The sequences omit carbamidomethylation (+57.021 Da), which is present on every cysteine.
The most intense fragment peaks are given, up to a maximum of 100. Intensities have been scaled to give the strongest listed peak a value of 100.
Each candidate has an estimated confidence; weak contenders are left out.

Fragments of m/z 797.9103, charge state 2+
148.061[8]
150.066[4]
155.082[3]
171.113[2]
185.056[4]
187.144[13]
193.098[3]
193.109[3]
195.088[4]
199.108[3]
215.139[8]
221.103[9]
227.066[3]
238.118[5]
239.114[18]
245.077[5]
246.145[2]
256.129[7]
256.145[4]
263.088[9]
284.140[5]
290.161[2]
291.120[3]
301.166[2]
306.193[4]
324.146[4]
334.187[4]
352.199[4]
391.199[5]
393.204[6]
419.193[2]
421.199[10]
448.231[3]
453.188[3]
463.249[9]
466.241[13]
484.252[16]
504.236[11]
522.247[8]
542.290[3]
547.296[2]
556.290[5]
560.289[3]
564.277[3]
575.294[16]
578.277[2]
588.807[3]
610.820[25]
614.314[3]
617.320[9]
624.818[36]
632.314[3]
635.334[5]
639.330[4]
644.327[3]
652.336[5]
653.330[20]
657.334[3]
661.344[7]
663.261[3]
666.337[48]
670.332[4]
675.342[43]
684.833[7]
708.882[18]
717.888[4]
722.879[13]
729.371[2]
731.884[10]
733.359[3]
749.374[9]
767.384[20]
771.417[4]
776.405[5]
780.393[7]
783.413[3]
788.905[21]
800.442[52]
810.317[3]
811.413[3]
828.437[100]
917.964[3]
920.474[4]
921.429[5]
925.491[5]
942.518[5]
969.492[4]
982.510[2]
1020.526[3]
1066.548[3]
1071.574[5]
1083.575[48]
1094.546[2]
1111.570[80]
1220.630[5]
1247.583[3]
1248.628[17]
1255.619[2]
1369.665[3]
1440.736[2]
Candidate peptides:
- GPTYRGPVPWHTIN, probability 0.99
PTMs: none | Formula: C74H107N21O19 | Calculated monoisotopic mass: 1593.8052 Da | Precursor mass error: +0.5 ppm | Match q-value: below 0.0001 | Protein match: Acid ceramidase (Asah1, Q9WV54) | Residues: 39-52 | Taxon: Mus musculus | Neutral mass: 1593.806 Da
Annotated peaks:
- 155.082: b2
- 171.113: internal PT-CO
- 187.144: internal TI-CO
- 199.108: internal PT
- 215.139: internal TI
- 221.103: internal HT-H2O
- 238.118: b3-H2O
- 239.114: internal HT
- 246.145: y2
- 256.129: b3
- 256.145: internal PW-CO
- 284.140: internal PW
- 324.146: internal WH
- 334.187: internal HTI-H2O
- 352.199: internal HTI
- 391.199: a4
- 419.193: b4
- 421.199: internal PWH
- 463.249: b9++
- 466.241: y4-H2O
- 484.252: y4
- 522.247: internal PWHT
- 547.296: a5
- 556.290: b10++
- 575.294: b5
- 617.320: internal PVPWH
- 624.818: b11++
- 632.314: b6
- 635.334: internal PWHTI
- 661.344: y11-H2O++
- 666.337: b12-H2O++
- 670.332: y5
- 675.342: b12++
- 722.879: b13-H2O++
- 729.371: b7
- 731.884: b13++
- 749.374: y6-H2O
- 767.384: y6
- 788.905: parent-H2O++
- 800.442: a8
- 811.413: b8-NH3
- 828.437: b8
- 925.491: b9
- 1020.526: y9
- 1083.575: a10
- 1094.546: b10-NH3
- 1111.570: b10
- 1220.630: a11
- 1248.628: b11
- 1440.736: y12

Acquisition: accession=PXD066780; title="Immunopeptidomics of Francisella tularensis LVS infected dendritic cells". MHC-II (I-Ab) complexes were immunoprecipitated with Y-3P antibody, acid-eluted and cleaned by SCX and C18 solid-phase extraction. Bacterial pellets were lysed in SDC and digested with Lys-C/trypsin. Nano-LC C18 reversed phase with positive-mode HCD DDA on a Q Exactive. No protease was used to prepare these peptides. Instrument | Q Exactive.